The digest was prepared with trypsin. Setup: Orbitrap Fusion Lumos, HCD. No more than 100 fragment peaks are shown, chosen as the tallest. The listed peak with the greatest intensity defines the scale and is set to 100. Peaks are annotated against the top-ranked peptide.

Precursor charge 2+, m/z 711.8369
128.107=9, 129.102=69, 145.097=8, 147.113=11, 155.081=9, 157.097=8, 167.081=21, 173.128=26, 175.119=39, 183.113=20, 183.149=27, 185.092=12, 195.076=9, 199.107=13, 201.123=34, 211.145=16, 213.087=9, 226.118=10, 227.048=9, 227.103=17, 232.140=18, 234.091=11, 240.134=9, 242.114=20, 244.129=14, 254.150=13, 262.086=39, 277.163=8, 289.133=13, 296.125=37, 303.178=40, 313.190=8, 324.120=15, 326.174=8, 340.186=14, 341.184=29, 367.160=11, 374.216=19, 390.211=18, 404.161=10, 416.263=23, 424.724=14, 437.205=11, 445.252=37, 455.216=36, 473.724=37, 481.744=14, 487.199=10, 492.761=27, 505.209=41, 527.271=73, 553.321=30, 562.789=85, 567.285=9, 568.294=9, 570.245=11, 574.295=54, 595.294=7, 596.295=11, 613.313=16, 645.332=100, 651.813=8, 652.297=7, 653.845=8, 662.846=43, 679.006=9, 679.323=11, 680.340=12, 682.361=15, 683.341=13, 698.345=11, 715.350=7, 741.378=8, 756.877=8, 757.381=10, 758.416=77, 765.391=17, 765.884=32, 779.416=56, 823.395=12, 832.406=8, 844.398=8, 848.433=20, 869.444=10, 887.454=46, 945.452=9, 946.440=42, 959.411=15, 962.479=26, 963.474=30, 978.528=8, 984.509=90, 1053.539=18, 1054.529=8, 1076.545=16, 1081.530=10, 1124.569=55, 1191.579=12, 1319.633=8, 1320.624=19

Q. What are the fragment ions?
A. 175.12 is y1 | 232.14 is y2 | 303.18 is y3 | 374.22 is y4 | 445.25 is y5 | 574.30 is y6 | 645.33 is y7 | 758.42 is y8 | 887.45 is y9 | 984.51 is y10 | 492.76 is y10^2 | 201.12 is b2 | 869.44 is y9-H2O | 1053.54 is y11-H3PO4 | 527.27 is y11-H3PO4^2 | 1124.57 is y12-H3PO4 | 562.79 is y12-H3PO4^2 | 613.31 is y13-H3PO4^2 | 183.11 is b2-H2O | 254.15 is b3-H2O | 341.18 is b4-H3PO4 | 173.13 is a2 | 662.85 is prec-H3PO4^2 | 199.11 is internal PE-CO | 227.10 is internal PE | 340.19 is internal PEL

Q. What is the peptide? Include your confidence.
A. VTAS[Phospho]PELAEAAAGR
How sure: 99%

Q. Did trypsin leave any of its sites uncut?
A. Count: 0.

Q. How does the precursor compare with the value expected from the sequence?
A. The calculated m/z comes out at 711.8349, for an error of +2.9 ppm.